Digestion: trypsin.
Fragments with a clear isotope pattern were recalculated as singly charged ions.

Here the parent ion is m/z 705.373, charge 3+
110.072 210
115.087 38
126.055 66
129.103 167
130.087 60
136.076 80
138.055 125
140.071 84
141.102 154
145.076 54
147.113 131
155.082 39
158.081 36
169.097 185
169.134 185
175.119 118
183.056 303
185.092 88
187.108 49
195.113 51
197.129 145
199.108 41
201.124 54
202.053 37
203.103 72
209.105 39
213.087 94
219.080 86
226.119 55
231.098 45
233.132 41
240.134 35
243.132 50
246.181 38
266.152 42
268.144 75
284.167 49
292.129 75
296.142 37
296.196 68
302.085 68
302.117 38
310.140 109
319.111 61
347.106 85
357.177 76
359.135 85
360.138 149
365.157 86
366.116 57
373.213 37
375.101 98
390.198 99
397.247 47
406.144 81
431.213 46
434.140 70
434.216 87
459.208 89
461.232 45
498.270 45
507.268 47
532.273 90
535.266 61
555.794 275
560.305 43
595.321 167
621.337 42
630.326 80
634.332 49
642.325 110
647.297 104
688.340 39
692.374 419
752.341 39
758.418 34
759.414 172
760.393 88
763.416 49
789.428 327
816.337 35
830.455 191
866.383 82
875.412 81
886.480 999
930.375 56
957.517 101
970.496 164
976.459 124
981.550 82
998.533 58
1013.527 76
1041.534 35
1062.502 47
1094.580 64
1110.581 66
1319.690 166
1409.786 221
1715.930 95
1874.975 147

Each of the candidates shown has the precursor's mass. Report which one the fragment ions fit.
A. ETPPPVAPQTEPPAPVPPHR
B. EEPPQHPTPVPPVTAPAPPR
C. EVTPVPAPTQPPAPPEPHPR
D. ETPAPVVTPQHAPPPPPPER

Result: D, ETPAPVVTPQHAPPPPPPER. b and y ions matched: 6 for A, 3 for B, 3 for C and 12 for D.

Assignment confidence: almost certain
Ion assignments: y1+ at 175.119, y4+ at 498.270, y6+ at 692.374, y7+ at 789.428, y8+ at 886.480, y9+ at 957.517, y10+ at 1094.580, y12+ at 1319.690, y16+ at 1715.930, b2+ at 231.098, b15++ at 760.393, b19++ at 970.496, b2-H2O+ at 213.087, b3-H2O+ at 310.140, a2+ at 203.103, int PAP at 266.152, int PVV at 296.196, int PVVT at 397.247, int PQHA at 434.216, imm. H at 110.072